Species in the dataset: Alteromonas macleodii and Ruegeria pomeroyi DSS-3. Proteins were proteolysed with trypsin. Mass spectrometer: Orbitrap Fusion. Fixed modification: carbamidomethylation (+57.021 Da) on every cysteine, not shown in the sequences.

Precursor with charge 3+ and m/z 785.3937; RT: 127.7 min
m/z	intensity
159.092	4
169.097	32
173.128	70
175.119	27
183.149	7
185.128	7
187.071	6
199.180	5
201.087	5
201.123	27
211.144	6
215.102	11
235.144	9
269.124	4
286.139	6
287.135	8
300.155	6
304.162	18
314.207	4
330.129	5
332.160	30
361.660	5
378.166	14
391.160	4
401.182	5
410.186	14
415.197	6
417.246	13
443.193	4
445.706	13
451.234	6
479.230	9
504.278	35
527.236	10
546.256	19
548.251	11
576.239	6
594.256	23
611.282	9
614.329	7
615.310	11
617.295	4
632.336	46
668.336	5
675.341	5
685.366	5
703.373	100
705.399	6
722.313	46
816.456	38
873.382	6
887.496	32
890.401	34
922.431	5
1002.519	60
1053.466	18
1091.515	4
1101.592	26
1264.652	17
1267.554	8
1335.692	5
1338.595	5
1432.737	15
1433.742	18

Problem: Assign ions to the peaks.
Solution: 169.097 = PA internal, 173.128 = a(2), 175.119 = y(1), 185.128 = AL internal, 187.071 = DA internal, 201.123 = b(2), 215.102 = VD internal, 286.139 = VDA internal, 287.135 = y(2)-NH3, 300.155 = DAL internal, 304.162 = y(2), 332.160 = PAY internal, 378.166 = YVD internal, 391.160 = FDQ internal, 417.246 = y(3), 479.230 = PAYF internal, 504.278 = y(4), 546.256 = PAYVD internal, 594.256 = PAYFD internal, 614.329 = y(5)-H2O, 615.310 = y(5)-NH3, 617.295 = PAYVDA internal, 632.336 = y(5), 685.366 = y(6)-H2O, 703.373 = y(6), 722.313 = PAYFDQ internal, 816.456 = y(7), 887.496 = y(8), 922.431 = b(8), 1002.519 = y(9), 1101.592 = y(10), 1264.652 = y(11), 1335.692 = y(12), 1432.737 = y(13), 1433.742 = y(13)+i

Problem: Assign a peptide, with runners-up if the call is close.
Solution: TVPAYFDQPAYVDALAQSIER
Conf.: 99%

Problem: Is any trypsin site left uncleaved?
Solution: Zero.

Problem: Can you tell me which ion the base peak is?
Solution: For m/z 703.373, the assignment is y(6): the last 6 residues (AQSIER), charge 1+.

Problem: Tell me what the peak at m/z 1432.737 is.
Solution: Ion: y(13). m/z: 1432.737. Corresponds to the last 13 residues (PAYVDALAQSIER), charge 1+.